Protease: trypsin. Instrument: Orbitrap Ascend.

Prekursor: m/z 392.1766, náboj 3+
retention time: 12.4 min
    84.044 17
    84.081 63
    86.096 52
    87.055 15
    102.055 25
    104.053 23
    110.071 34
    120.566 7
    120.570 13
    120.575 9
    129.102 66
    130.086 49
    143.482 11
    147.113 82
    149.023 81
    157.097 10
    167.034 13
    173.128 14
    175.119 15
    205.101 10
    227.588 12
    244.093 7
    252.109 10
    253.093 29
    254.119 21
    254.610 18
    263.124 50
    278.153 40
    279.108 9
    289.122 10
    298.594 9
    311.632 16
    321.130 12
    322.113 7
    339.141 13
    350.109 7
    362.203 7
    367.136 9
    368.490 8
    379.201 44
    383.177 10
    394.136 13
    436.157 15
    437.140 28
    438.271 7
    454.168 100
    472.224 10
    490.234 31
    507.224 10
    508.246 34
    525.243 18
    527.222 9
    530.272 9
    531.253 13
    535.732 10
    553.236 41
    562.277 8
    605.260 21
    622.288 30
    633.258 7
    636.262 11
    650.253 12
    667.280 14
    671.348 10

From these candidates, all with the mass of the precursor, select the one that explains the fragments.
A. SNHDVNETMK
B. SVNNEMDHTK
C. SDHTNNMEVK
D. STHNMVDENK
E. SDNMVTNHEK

Candidate A, SNHDVNETMK. Matching b and y ions: 10 for A, 1 for B, 1 for C, 1 for D and 1 for E.

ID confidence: high
Labelled peaks: b4 = 454.168 | y1 = 147.113 | y1-18 = 129.102 | imm. K-17 = 84.081 | y1-17 = 130.086 | y3 = 379.201 | b5 = 553.236 | y2 = 278.153 | imm. H = 110.071 | y4 = 508.246 | y4-18 = 490.234 | y5 = 622.288 | int HD = 253.093 | b4-17 = 437.140 | imm. E = 102.055 | imm. M = 104.053 | y5-17 = 605.260 | a5 = 525.243 | imm. E-18 = 84.044 | imm. N = 87.055 | b4-18 = 436.157 | b6 = 667.280 | b3 = 339.141 | b6-17 = 650.253 | b4^2+ = 227.588 | b3-18 = 321.130 | int NH = 252.109 | y9-17^2+ = 535.732 | int NHD = 367.136 | int NE = 244.093 | b3-17 = 322.113